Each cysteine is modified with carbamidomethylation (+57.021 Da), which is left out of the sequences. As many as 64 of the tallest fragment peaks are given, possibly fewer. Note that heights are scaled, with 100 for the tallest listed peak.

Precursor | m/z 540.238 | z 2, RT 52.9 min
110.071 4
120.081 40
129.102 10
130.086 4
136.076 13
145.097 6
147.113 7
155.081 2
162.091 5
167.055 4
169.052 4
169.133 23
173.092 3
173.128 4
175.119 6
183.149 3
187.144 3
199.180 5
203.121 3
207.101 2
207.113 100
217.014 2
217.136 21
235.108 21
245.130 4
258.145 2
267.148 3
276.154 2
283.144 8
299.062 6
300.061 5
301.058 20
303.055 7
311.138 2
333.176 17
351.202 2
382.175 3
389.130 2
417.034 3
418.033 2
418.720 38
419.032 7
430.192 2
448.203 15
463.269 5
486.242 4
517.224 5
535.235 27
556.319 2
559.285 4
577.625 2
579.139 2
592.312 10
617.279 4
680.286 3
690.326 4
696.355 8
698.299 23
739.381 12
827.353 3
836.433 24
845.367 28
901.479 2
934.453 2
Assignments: 147.11 (y1); 276.15 (y2); 333.18 (y3); 448.20 (y4); 535.24 (y5); 698.30 (y6); 845.37 (y7); 235.11 (b2); 382.18 (b3); 129.10 (y1-H2O); 130.09 (y1-NH3); 258.15 (y2-H2O); 430.19 (y4-H2O); 517.22 (y5-H2O); 680.29 (y6-H2O); 827.35 (y7-H2O); 207.11 (a2); 283.14 (int. FY-CO); 311.14 (int. FY); 389.13 (int. SN[Deamidated]GE); 120.08 (immonium F); 136.08 (immonium Y)
Possible peptides:
#1 SFFYSN[Deamidated]GEK 99%
Molecular formula: C50H66N10O17; Protein's organism: Phaffia rhodozyma; Observed mass: 1078.461 Da

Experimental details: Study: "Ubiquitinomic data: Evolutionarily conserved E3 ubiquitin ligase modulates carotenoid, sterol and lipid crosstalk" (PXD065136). organism=Phaffia rhodozyma. Sample details: strain: CBS 6938; material: cells; time: 12 h culture; extract: K-ε-GG ubiquitin remnant peptide enrichment. Digestion protease: trypsin. Run on Q Exactive HF-X, fragmented with HCD.